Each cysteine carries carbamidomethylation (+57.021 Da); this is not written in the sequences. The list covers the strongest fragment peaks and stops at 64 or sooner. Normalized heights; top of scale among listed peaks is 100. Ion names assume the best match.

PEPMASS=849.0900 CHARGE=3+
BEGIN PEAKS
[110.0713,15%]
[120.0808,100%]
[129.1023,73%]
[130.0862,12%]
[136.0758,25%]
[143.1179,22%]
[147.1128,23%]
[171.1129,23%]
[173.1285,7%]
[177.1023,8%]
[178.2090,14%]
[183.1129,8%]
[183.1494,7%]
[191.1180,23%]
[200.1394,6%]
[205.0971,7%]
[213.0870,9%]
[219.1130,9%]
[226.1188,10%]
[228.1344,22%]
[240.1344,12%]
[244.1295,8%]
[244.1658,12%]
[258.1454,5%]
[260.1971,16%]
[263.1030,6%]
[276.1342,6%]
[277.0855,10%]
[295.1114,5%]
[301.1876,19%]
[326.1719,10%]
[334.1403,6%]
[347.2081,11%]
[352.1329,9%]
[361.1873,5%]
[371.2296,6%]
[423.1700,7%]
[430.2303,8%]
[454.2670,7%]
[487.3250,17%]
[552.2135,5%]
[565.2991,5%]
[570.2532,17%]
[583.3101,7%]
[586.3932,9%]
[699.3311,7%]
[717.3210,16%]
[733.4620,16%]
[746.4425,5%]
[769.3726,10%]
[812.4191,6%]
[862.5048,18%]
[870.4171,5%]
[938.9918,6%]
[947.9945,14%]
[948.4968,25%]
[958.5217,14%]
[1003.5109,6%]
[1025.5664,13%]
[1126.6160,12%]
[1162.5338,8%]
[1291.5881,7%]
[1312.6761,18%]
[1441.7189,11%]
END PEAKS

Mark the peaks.
mz,ion
147.1128,y1
260.1971,y2
487.3250,y4
244.1658,y4^2+
586.3932,y5
733.4620,y6
862.5048,y7
1025.5664,y8
1126.6160,y9
1312.6761,y11
1441.7189,y12
947.9945,y16^2+
171.1129,b2
228.1344,b3
129.1023,y1-H2O
130.0862,y1-NH3
938.9918,y16-H2O^2+
1003.5109,y17-H2O^2+
143.1179,a2
200.1394,a3
177.1023,int. GF-CO
205.0971,int. GF
240.1344,int. KE-H2O
244.1295,int. DK
258.1454,int. KE
276.1342,int. AGF
277.0855,int. M[Oxidation]E
295.1114,int. FM[Oxidation]
326.1719,int. PLD
352.1329,int. GFM[Oxidation]
361.1873,int. FVN
423.1700,int. AGFM[Oxidation]
454.2670,int. PLDK
583.3101,int. PLDKE
120.0808,Imm-F
136.0758,Imm-Y
948.4968,y16^2+ M+1

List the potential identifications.
VAGFM[Oxidation]EPLDKEGETYEFVNLIK
ID confidence: 99%